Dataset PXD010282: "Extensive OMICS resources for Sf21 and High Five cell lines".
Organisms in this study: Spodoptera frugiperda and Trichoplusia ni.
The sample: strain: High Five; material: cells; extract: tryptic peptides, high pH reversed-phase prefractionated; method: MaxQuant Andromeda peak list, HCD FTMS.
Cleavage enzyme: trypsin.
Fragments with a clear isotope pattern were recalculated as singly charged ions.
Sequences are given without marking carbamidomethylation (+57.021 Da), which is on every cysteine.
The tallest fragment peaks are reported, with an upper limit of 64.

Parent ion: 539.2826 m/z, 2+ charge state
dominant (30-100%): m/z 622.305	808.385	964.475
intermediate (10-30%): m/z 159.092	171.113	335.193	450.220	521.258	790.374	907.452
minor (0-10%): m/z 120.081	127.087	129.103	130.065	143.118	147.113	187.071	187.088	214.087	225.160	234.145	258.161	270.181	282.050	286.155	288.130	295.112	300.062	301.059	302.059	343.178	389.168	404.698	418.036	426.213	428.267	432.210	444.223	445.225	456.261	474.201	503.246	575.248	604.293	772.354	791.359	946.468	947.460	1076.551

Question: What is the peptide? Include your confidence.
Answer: IGVWTADTSK (prob. 0.99)

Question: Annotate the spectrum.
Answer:
y1	147.113
y2	234.145
y3	335.193
y4	450.220
y5	521.258
y6	622.305
y7	808.385
y7^2+	404.698
y8	907.452
y9	964.475
b2	171.113
b3	270.181
b4	456.261
y1-H2O	129.103
y4-H2O	432.210
y5-H2O	503.246
y6-H2O	604.293
y7-H2O	790.374
y7-NH3	791.359
y8-H2O^2+	445.225
y9-H2O	946.468
a2	143.118
a4	428.267
int. AD	187.071
int. VW-CO	258.161
int. VW	286.155
int. GVW	343.178
int. TADT	389.168
int. GVWT	444.223
int. WTAD	474.201
immonium W	159.092

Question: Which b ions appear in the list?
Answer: b2, b3 and b4.

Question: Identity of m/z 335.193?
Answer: The ion y3 gives the peak at m/z 335.193; it corresponds to the last 3 residues (TSK), charge 1+.

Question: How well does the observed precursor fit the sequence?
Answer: +0.4 ppm, based on a calculated m/z of 539.2824.

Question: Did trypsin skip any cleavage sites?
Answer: It has none.